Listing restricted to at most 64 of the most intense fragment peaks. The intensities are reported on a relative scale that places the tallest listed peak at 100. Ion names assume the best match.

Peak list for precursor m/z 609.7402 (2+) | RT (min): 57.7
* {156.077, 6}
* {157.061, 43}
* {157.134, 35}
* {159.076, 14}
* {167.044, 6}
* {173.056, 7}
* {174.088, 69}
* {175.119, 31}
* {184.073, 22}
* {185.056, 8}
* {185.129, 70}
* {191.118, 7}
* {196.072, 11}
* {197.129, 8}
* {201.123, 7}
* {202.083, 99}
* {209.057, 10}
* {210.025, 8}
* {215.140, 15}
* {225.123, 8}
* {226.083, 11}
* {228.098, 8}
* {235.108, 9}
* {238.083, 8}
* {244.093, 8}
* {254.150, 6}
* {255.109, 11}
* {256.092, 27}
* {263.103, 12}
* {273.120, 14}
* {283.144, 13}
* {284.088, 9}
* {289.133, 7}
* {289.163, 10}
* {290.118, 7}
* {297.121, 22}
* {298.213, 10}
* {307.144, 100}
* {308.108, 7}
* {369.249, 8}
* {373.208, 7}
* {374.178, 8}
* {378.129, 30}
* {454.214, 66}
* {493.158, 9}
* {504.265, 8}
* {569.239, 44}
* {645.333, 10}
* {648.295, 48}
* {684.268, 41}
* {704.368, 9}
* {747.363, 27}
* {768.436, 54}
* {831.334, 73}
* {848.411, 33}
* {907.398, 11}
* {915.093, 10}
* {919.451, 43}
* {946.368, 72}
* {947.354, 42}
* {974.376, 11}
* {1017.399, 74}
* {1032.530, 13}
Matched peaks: 307.144 [y2]; 454.214 [y3]; 569.239 [y4]; 684.268 [y5]; 831.334 [y6]; 946.368 [y7]; 1017.399 [y8]; 202.083 [b2]; 273.120 [b3]; 289.133 [y2-H2O]; 290.118 [y2-NH3]; 184.073 [b2-H2O]; 185.056 [b2-NH3]; 255.109 [b3-H2O]; 256.092 [b3-NH3]; 174.088 [a2]; 159.076 [SA internal]; 235.108 [DF-CO internal]; 263.103 [DF internal]; 308.108 [FC[Carbamidomethyl] internal]; 378.129 [DFD internal]; 493.158 [DFDD internal]
Peptide candidates:
#1 NSADFDDFC[Carbamidomethyl]K, probability 0.99
Modifications: carbamidomethylation on C9; Chemical formula: C51H71N13O20S; Theoretical neutral mass: 1217.4659 Da; Backbone bonds with an ion: 7 of 9; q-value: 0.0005; Order not shown by the fragments: N1-S2, C9-K10

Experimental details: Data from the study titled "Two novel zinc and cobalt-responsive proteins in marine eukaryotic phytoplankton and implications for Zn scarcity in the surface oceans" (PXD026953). Conditions of this sample: organism: Thalassiosira pseudonana; strain: CCMP1335; material: whole cells; treatment: cobalt added (no zinc); time: log phase; medium: EDTA-buffered trace metal seawater medium. The proteins underwent trypsin digestion. Data were collected on Q Exactive.